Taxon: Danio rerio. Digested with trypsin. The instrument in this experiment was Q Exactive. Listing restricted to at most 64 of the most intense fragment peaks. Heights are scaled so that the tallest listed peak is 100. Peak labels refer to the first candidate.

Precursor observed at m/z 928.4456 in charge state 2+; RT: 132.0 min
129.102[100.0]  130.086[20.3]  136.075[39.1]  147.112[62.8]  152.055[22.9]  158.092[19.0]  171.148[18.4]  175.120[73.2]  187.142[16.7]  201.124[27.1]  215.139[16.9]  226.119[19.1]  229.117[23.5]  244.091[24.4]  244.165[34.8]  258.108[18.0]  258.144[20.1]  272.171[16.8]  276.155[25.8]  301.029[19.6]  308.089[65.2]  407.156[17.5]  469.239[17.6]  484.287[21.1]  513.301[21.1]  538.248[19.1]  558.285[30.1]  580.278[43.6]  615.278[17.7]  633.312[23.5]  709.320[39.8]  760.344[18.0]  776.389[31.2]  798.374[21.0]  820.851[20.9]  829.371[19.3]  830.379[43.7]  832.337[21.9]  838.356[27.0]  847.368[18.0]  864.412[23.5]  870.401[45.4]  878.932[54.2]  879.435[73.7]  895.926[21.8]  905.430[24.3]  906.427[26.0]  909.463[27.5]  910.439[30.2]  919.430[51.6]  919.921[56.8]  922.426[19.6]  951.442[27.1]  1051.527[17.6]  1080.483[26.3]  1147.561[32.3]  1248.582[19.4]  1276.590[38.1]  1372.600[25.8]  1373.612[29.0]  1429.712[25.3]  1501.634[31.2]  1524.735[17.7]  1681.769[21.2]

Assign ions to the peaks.
y1 175.120
y4 580.278
y5 709.320
y6 838.356
y7 951.442
y8 1080.483
y10 1372.600
y11 1501.634
y12++ 829.371
b4 484.287
b6 776.389
b7 905.430
b9 1147.561
b10 1276.590
b13 1681.769
y1-NH3 158.092
y12-NH3++ 820.851
y13-NH3++ 870.401
b11-NH3 1373.612
a2 171.148
precursor-H2O++ 919.430
precursor-NH3++ 919.921
internal-ENY 407.156
imm Y 136.075
b7 isotope 906.427

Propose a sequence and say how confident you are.
VVREYEELEENYQR
Estimated probability: 0.99

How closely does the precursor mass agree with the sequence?
The calculated m/z equals 928.4447; accordingly, the error equals +1.0 ppm.

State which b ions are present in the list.
b4, b6, b7, b9, b10 and b13.